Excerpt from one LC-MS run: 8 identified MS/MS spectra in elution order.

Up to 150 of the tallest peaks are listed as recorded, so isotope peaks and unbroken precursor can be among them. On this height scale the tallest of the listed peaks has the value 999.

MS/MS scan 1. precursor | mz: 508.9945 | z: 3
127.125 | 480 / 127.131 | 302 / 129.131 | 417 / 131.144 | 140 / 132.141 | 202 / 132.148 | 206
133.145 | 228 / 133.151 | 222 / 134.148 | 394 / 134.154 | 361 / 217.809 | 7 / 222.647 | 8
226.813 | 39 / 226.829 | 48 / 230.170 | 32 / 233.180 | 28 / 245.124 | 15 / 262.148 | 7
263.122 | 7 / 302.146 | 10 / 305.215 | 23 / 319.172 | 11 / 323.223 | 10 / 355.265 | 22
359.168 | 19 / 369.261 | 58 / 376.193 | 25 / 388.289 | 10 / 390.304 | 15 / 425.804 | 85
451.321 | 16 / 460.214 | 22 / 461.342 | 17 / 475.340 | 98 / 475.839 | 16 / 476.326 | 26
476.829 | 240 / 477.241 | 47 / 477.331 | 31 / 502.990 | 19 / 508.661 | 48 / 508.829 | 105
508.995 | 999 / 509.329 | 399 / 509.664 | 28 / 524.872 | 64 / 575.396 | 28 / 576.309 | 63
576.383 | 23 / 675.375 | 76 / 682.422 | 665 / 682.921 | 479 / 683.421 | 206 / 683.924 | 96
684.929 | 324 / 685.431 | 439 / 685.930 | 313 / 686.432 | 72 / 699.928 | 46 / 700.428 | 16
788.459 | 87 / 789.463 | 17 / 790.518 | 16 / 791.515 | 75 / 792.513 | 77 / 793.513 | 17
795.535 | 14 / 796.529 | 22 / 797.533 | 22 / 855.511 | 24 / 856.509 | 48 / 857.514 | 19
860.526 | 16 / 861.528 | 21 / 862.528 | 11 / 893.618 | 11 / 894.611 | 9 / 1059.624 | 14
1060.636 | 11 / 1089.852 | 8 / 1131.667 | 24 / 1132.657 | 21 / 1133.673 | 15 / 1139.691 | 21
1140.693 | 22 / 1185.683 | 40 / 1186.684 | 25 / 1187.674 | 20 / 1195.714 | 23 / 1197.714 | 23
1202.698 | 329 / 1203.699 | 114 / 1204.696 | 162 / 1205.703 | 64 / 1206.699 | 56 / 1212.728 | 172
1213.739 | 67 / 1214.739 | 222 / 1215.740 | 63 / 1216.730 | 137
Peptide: [+304.2071]-K[+304.2071]IVVTGGSR [near certain, 99%]
Precursor error: -1.8 ppm
Bonds covered: 7 of 8
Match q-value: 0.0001
Neutral mass: 1523.962 Da
Ions assigned: prec 3+ (508.995), tag reporter (127.125), tag reporter (129.131), prec 3+ isotope (509.329), tag reporter (134.148), tag reporter (134.154), tag reporter (127.131), tag reporter (133.145), tag reporter (133.151), tag reporter (132.148), tag reporter (132.141), tag reporter (131.144), b3 2+ (475.340), y8 (788.459), b2 2+ (425.804), y7 (675.375), b4 2+ (524.872), y6 (576.309), b1 2+ (369.261), y5 (477.241), b5 2+ (575.396), prec 3+ 2nd isotope (509.664), y4 (376.193), whole tag (305.215), y5-NH3 (460.214), y4-NH3 (359.168), prec-H2O 3+ (502.990), y8 isotope (789.463), b3 2+ isotope (475.839), y2-NH3 (245.124), y3 (319.172), y3-NH3 (302.146), y2 (262.148)

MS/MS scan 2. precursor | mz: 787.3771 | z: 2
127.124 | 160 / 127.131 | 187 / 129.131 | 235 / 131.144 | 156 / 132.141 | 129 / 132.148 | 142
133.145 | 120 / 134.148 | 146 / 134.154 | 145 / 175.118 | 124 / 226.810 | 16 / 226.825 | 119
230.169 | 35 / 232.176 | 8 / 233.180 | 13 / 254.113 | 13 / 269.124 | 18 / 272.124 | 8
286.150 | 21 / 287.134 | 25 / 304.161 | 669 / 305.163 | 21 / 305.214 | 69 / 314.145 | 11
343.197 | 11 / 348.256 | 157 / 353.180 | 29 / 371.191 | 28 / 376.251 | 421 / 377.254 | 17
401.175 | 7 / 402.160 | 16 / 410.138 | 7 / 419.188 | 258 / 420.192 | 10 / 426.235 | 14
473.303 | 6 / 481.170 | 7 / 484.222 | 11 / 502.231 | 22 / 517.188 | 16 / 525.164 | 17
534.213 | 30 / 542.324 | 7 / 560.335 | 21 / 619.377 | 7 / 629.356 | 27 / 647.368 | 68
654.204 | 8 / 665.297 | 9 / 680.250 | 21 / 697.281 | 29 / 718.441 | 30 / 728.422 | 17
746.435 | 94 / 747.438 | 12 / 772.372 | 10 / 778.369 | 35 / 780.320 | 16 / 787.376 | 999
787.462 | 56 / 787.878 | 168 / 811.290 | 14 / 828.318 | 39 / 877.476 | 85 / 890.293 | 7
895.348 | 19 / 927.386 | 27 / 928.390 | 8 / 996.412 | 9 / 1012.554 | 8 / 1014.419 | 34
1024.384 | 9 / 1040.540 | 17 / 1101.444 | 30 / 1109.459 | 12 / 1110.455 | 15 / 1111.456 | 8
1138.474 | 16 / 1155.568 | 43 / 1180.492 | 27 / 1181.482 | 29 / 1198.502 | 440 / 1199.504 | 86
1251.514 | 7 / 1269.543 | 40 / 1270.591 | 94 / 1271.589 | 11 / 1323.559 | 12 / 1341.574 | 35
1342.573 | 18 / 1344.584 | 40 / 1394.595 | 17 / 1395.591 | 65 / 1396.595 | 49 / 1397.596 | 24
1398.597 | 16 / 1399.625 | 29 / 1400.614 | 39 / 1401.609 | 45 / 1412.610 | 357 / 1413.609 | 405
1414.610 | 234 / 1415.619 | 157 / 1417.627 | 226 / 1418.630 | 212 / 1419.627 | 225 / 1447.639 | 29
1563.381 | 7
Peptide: [+304.2071]-APSSVMYDDER [near certain, 99%]
Precursor error: -1.2 ppm
Bonds covered: 10 of 10
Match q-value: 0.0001
Protein match: PLD phosphodiesterase domain-containing protein (Bd1257, Q6MNJ6)
Position in protein: 24-34
Neutral mass: 1572.740 Da
Ions assigned: prec 2+ (787.376), y2 (304.161), y10 (1198.502), b1 (376.251), y3 (419.188), tag reporter (129.131), tag reporter (127.131), prec 2+ isotope (787.878), tag reporter (127.124), a1 (348.256), tag reporter (131.144), tag reporter (134.148), tag reporter (134.154), tag reporter (132.148), tag reporter (132.141), y1 (175.118), tag reporter (133.145), b9 (1270.591), b5 (746.435), y10 isotope (1199.504), b6 (877.476), whole tag (305.214), b4 (647.368), b8 (1155.568), y6 (828.318), prec-H2O 2+ (778.369), y8 (1014.419), a5 (718.441), y4 (534.213), y9 (1101.444), y10-NH3 (1181.482), b10 (1399.625), y5 (697.281), int(PSSV) (371.191), y10-H2O (1180.492), b4-H2O (629.356), y7 (927.386), y2-NH3 (287.134), int(PSSVM) (502.231), y2-H2O (286.150), y2 isotope (305.163), b3 (560.335), y5-NH3 (680.250), int(MYDD) (525.164), b7 (1040.540), b1 isotope (377.254), b5-H2O (728.422), y4-NH3 (517.188), y3-NH3 (402.160), y6-NH3 (811.290), int(PSS-H2O) (254.113), b5 isotope (747.438), b9 isotope (1271.589), y3 isotope (420.192), int(PSSVMY) (665.297), y8-H2O (996.412), int(PSS) (272.124), y7 isotope (928.390), int(MYD) (410.138), b3-H2O (542.324), a4 (619.377), y3-H2O (401.175), b2 (473.303)

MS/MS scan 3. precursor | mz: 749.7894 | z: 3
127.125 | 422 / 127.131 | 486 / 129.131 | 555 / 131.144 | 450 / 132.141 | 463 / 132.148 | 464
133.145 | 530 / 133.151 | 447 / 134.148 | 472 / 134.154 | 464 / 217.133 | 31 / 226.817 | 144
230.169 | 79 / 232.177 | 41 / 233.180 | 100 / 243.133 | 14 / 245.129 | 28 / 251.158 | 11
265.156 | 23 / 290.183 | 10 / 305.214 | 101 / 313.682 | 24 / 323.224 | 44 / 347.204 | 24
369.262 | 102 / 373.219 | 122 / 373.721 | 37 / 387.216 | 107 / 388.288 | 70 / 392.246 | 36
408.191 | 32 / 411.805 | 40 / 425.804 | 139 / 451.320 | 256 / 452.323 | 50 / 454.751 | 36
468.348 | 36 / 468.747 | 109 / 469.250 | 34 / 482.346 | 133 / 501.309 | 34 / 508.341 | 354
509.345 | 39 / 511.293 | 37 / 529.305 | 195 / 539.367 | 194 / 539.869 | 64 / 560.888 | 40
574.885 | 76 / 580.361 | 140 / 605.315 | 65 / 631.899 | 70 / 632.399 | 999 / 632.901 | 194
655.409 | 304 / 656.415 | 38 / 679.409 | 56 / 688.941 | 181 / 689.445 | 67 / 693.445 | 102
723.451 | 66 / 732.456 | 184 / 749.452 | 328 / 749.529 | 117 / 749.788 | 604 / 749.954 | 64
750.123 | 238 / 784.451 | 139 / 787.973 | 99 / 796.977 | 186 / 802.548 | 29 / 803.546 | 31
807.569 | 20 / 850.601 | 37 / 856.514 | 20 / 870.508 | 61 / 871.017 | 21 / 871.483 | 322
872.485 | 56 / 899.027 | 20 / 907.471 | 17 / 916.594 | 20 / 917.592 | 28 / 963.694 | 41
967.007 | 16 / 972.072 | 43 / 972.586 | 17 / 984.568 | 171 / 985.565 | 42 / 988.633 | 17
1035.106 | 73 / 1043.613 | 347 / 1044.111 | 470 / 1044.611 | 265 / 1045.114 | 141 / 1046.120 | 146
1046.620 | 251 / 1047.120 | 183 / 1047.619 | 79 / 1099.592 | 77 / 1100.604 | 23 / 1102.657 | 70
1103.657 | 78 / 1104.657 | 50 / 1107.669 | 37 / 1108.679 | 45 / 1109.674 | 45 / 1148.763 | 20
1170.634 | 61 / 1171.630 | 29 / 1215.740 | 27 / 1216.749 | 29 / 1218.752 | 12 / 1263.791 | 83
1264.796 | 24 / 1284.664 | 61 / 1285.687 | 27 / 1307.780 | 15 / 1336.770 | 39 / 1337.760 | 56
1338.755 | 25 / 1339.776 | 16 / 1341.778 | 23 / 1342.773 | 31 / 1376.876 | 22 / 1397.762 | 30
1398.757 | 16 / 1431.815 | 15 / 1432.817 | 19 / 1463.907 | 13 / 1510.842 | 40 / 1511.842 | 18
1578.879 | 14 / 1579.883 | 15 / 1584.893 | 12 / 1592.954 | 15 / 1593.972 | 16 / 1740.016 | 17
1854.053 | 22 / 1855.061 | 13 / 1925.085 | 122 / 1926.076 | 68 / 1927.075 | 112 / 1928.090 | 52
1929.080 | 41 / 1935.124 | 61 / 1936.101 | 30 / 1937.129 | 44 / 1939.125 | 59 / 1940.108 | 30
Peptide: [+304.2071]-K[+304.2071]LLNADISEFGK[+304.2071] [near certain, 99%]
Precursor error: +0.3 ppm
Bonds covered: 11 of 11
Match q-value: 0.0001
Protein match: HD-GYP domain-containing protein (Bd1822, Q6MM25)
Position in protein: 394-405
Neutral mass: 2246.346 Da
Ions assigned: b6 2+ (632.399), prec 3+ (749.788), tag reporter (129.131), tag reporter (133.145), tag reporter (127.131), tag reporter (134.148), tag reporter (134.154), tag reporter (132.148), tag reporter (132.141), tag reporter (131.144), tag reporter (133.151), tag reporter (127.125), y2 (508.341), y5 (871.483), y3 (655.409), y1 (451.320), prec 3+ isotope (750.123), b6 2+ isotope (632.901), b4 2+ (539.367), b9 2+ (796.977), b8 2+ (732.456), b7 2+ (688.941), y6 (984.568), b2 2+ (425.804), y4 (784.451), b3 2+ (482.346), b1 2+ (369.262), whole tag (305.214), b9-H2O 2+ (787.973), b6 (1263.791), y7 (1099.592), b5 2+ (574.885), b7 2+ isotope (689.445), b8-H2O 2+ (723.451), b4 2+ isotope (539.869), y9 (1284.664), y8 (1170.634), b10 2+ (870.508), y5 isotope (872.485), y1 isotope (452.323), y6 isotope (985.565), y11 (1510.842), y2 isotope (509.345), y3 isotope (656.415), b2 (850.601), y10 (1397.762), y8 isotope (1171.630), b6 isotope (1264.796), y7 isotope (1100.604), b7 (1376.876), b10 2+ isotope (871.017), b11 2+ (899.027), b5 (1148.763), y11 isotope (1511.842), b10 (1740.016), y10 isotope (1398.757), b9 (1592.954), b8 (1463.907)

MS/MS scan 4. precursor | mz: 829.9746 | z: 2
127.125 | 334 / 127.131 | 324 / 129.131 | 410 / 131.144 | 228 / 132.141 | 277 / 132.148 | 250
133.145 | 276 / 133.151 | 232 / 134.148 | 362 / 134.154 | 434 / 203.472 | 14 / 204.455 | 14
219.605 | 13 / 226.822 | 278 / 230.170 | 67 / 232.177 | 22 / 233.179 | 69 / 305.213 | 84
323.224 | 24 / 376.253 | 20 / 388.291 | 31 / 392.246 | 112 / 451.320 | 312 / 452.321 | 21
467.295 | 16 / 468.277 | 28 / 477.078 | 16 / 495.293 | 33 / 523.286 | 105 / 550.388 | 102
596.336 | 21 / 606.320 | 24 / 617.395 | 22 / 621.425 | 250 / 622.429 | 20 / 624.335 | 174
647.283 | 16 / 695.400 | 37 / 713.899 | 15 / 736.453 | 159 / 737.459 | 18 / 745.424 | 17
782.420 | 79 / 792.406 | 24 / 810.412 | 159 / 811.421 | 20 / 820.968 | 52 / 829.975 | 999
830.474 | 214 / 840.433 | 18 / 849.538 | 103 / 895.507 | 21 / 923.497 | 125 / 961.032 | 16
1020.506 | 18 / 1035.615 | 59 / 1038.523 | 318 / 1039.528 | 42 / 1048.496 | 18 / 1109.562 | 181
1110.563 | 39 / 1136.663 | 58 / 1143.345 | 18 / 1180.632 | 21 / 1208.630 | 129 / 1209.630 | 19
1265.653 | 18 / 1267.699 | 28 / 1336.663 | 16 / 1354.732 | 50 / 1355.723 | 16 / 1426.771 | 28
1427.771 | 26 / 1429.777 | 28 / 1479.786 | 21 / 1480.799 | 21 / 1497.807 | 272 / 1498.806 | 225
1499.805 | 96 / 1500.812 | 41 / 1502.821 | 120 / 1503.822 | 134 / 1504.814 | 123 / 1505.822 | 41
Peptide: [+304.2071]-SMTWLDAVK[+304.2071] [near certain, 99%]
Precursor error: -0.7 ppm
Bonds covered: 8 of 8
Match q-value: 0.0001
Protein match: Xanthine dehydrogenase, C-terminal subunit (xdhB, Q6MJY2)
Position in protein: 579-587
Neutral mass: 1657.935 Da
Ions assigned: prec 2+ (829.975), tag reporter (134.154), tag reporter (129.131), tag reporter (134.148), tag reporter (127.125), tag reporter (127.131), b6 (1038.523), y1 (451.320), tag reporter (132.141), tag reporter (133.145), tag reporter (132.148), y3 (621.425), tag reporter (133.151), tag reporter (131.144), prec 2+ isotope (830.474), b7 (1109.562), b3 (624.335), y4 (736.453), b4 (810.412), b8 (1208.630), b5 (923.497), b1 (392.246), b2 (523.286), y5 (849.538), y2 (550.388), whole tag (305.213), a4 (782.420), y6 (1035.615), y7 (1136.663), prec-H2O 2+ (820.968), b6 isotope (1039.528), b7 isotope (1110.563), a2 (495.293), y8 (1267.699), b4-H2O (792.406), b3-H2O (606.320), a8 (1180.632), y1 isotope (452.321), a5 (895.507), a3 (596.336), b4 isotope (811.421), y3 isotope (622.429), b8 isotope (1209.630), y4 isotope (737.459), b6-H2O (1020.506)

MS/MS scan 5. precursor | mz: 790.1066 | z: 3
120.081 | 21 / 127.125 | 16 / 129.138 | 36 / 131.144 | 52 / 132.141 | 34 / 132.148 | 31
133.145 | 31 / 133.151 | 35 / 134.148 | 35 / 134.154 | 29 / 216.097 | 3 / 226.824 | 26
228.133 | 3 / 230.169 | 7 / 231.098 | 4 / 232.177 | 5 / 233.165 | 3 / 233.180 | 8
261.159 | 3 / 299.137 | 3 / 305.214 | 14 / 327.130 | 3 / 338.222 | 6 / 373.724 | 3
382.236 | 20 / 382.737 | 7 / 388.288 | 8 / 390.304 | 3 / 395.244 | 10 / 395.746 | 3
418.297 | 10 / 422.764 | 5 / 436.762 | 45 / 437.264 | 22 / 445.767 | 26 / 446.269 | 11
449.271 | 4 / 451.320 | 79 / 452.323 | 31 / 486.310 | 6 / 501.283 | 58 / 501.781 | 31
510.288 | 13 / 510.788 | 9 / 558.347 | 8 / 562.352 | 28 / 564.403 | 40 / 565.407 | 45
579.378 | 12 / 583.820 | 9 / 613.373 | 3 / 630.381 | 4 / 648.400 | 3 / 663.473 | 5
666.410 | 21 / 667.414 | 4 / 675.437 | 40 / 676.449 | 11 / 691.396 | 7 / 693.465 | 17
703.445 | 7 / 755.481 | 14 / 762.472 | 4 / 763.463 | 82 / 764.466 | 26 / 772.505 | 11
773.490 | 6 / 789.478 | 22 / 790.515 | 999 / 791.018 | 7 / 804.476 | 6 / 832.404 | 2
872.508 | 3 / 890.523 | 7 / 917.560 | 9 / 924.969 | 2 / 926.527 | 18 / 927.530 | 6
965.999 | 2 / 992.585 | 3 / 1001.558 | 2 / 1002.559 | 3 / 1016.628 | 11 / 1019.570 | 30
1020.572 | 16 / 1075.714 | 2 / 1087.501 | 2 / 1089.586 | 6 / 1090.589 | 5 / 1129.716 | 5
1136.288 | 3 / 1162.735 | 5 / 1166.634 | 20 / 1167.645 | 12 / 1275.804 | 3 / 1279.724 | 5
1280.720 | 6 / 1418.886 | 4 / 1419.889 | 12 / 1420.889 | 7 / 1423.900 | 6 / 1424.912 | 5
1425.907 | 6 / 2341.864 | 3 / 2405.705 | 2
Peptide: [+304.2071]-GSLLNTEFLYYPSQK[+304.2071] [near certain, 99%]
Precursor error: +0.3 ppm
Bonds covered: 12 of 14
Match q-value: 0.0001
Protein match: Putative transposase (Bd2415, Q6MKH6)
Position in protein: 423-437
Neutral mass: 2367.298 Da
Ions assigned: y4 (763.463), y1 (451.320), tag reporter (131.144), b4 (675.437), tag reporter (129.138), tag reporter (133.151), tag reporter (134.148), tag reporter (132.141), y1 isotope (452.323), tag reporter (132.148), tag reporter (133.145), b7 (1019.570), tag reporter (134.154), b3 (562.352), y4 isotope (764.466), y3 (666.410), immonium F (120.081), b8 (1166.634), y4 2+ (382.236), y5 (926.527), tag reporter (127.125), b7 isotope (1020.572), whole tag (305.214), y2 (579.378), b8 isotope (1167.645), y4 2+ isotope (382.737), b6 (890.523), b9 isotope (1280.720), y5 isotope (927.530), y6 (1089.586), b9 (1279.724), y6 isotope (1090.589), b2 (449.271), int(TE) (231.098), y3 isotope (667.414), y4-NH3 2+ (373.724), int(FL-CO) (233.165), int(LN) (228.133), int(NT) (216.097), y3-H2O (648.400), int(FL) (261.159), b6-H2O (872.508), b7-H2O (1001.558)
Likely also present: [+304.2071]-LSGELLVLK[+304.2071] (2+, m/z 790.52): y2 (564.403), y3 (663.473), b4 (691.396), b5 (804.476), b6 (917.560), b7 (1016.628), b8 (1129.716), y8 (1162.735)

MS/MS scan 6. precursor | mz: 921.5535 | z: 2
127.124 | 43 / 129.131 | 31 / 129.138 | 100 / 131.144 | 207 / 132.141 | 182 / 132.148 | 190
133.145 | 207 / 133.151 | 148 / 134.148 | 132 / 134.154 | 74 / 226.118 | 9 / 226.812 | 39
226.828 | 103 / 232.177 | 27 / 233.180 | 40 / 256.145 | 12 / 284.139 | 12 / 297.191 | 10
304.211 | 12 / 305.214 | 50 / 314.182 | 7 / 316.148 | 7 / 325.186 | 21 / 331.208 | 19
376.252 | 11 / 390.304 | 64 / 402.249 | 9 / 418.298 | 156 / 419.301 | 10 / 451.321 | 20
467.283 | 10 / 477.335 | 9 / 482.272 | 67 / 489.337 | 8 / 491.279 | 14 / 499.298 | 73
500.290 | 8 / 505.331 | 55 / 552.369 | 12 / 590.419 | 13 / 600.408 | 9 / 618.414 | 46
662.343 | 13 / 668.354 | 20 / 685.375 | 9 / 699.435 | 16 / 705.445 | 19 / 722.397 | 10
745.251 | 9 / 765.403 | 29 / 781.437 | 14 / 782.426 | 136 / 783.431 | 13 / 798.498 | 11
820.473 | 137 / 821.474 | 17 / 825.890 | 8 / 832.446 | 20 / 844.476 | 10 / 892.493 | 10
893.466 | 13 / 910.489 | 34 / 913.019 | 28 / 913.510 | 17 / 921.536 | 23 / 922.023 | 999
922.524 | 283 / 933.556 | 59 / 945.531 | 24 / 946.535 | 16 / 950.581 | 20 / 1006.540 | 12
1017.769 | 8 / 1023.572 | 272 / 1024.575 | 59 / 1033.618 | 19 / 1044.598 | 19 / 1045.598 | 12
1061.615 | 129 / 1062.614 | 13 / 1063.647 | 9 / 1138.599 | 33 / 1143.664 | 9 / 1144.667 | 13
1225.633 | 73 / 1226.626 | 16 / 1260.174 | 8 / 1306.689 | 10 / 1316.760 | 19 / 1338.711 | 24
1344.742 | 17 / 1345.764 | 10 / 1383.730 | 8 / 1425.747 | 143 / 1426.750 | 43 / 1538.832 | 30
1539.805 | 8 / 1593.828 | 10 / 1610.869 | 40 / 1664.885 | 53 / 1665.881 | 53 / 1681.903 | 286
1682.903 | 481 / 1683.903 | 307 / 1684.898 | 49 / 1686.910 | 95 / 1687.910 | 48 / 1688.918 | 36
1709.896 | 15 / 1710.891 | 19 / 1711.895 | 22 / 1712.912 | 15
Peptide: [+304.2071]-ADGNGLLVVFTK[+304.2071] [very likely, 90%]
Precursor error: +0.9 ppm
Bonds covered: 9 of 11
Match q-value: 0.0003
Protein match: Uncharacterized protein (Bd3499, Q6MHP1)
Position in protein: 46-57
Neutral mass: 1841.092 Da
Ions assigned: tag reporter (131.144), tag reporter (133.145), tag reporter (132.148), tag reporter (132.141), tag reporter (133.151), tag reporter (134.148), tag reporter (129.138), tag reporter (134.154), whole tag (305.214), tag reporter (127.124), tag reporter (129.131), b7 (945.531), y1 (451.321), b6 (832.446), b8 (1044.598), b7 isotope (946.535), y3 (699.435), b2 (491.279), b4 (662.343), b8 isotope (1045.598), y2 (552.369), b1 (376.252), y4 (798.498), b9 (1143.664)
Likely also present: [+304.2071]-LSLSDLQPWPAGVR (2+, m/z 922.03): y3 (331.208), y4 (402.249), y5 (499.298), b2 (505.331), b3 (618.414), y6 (685.375), b4 (705.445), y7 (782.426), b5 (820.473), y8 (910.489), b6 (933.556), y9 (1023.572), b7 (1061.615), y10 (1138.599), y11 (1225.633), y12 (1338.711), b9 (1344.742), y13 (1425.747)

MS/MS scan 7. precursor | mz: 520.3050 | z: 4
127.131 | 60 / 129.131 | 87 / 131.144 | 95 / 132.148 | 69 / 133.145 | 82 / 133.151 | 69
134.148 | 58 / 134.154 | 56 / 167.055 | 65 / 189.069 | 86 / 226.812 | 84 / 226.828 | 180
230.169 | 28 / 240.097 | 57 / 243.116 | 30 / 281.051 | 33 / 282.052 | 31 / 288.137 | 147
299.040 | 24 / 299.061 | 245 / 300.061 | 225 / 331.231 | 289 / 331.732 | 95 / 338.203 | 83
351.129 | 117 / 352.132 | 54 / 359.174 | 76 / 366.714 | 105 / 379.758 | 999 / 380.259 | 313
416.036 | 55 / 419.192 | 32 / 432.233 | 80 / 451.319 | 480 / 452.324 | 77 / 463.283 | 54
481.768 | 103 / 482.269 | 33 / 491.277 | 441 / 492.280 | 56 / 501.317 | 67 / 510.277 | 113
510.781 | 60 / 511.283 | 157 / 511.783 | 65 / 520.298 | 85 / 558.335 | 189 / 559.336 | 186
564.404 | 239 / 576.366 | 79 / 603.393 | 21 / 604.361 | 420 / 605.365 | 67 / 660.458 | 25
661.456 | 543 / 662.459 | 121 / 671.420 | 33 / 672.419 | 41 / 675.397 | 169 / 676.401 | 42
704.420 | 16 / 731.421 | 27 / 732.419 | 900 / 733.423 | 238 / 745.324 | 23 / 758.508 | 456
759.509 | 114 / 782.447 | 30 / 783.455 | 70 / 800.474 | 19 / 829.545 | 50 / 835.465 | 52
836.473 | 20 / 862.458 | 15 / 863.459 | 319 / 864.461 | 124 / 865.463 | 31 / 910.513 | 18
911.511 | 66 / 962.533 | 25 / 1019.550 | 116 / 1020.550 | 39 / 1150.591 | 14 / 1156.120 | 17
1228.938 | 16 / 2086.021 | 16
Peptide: [+304.2071]-GEIAGMVGMVAPPLK[+304.2071] [near certain, 99%]
Precursor error: -0.8 ppm
Bonds covered: 13 of 14
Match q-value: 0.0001
Protein match: Putative chemotaxis protein CheX (cheX, Q6MM24)
Position in protein: 52-66
Neutral mass: 2077.191 Da
Ions assigned: y4 2+ (379.758), b5 (732.419), y3 (661.456), y1 (451.319), y4 (758.508), b2 (491.277), b3 (604.361), b6 (863.459), y4 2+ isotope (380.259), y3 2+ (331.231), y2 (564.404), b5 isotope (733.423), b4 (675.397), int(GMV) (288.137), b6 isotope (864.461), y3 isotope (662.459), b8 (1019.550), y4 isotope (759.509), tag reporter (131.144), y3 2+ isotope (331.732), tag reporter (129.131), int(GM) (189.069), tag reporter (133.145), a3 (576.366), y1 isotope (452.324), int(AGMV) (359.174), tag reporter (132.148), tag reporter (133.151), b3 isotope (605.365), tag reporter (127.131), tag reporter (134.148), tag reporter (134.154), b2 isotope (492.280), a2 (463.283), a6 (835.465), y5 (829.545), b4 isotope (676.401), b8 isotope (1020.550), b6 2nd isotope (865.463), b7 (962.533), a6 isotope (836.473), a5 (704.420), b9 (1150.591)

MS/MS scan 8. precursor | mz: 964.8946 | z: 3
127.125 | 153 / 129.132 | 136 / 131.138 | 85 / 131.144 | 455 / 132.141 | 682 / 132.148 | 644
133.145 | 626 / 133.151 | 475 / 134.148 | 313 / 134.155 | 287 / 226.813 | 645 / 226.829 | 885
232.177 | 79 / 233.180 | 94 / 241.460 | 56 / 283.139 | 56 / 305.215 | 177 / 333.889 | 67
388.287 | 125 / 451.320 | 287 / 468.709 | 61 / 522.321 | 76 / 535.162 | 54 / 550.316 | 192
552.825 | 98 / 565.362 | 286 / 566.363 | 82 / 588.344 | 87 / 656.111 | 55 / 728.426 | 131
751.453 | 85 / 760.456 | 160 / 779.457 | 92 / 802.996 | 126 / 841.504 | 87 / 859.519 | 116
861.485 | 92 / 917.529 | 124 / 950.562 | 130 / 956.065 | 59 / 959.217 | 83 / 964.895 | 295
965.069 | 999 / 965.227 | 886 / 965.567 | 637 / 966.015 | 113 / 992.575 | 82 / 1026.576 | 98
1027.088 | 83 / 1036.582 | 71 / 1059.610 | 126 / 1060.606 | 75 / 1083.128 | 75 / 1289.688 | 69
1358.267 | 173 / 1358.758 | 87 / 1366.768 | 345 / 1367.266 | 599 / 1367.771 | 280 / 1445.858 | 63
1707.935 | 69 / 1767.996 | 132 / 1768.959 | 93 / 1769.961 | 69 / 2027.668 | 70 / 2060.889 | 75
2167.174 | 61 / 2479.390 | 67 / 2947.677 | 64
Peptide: [+304.2071]-SGTPLVEAIK[+304.2071]NDFALYNK[+304.2071] [near certain, 99%]
Precursor error: +1.4 ppm
Bonds covered: 10 of 17
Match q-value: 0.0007
Protein match: Fido domain-containing protein (Bd2033, Q6MLH7)
Position in protein: 588-605
Neutral mass: 2891.662 Da
Ions assigned: prec 3+ isotope (965.227), tag reporter (132.141), tag reporter (132.148), prec 3+ 2nd isotope (965.567), tag reporter (133.145), tag reporter (133.151), tag reporter (131.144), tag reporter (134.148), prec 3+ (964.895), tag reporter (134.155), y1 (451.320), y2 (565.362), b3 (550.316), whole tag (305.215), b5 (760.456), tag reporter (127.125), tag reporter (129.132), y3 (728.426), b10 2+ (802.996), b8 (1059.610), b12 2+ (917.529), b6 (859.519), b14 2+ (1026.576), y4 (841.504), tag reporter (131.138), prec-NH3 3+ (959.217), y2 isotope (566.363), a3 (522.321), b8 isotope (1060.606), b15 2+ (1083.128)

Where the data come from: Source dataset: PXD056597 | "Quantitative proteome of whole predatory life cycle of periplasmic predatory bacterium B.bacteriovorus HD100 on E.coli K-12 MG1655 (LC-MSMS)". The sample was sourced from Bdellovibrio bacteriovorus HD100. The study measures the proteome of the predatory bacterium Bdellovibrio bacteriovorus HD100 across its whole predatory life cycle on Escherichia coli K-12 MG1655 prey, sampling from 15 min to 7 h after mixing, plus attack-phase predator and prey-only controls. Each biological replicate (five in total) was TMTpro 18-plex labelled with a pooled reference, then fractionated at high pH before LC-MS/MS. Conditions of this sample: strain: HD100 and K-12 MG1655; material: cell pellet; genotype: wild type; medium: Ca/HEPES buffer. Digestion of the proteins employed trypsin. Instrument for these spectra: Orbitrap Fusion Lumos.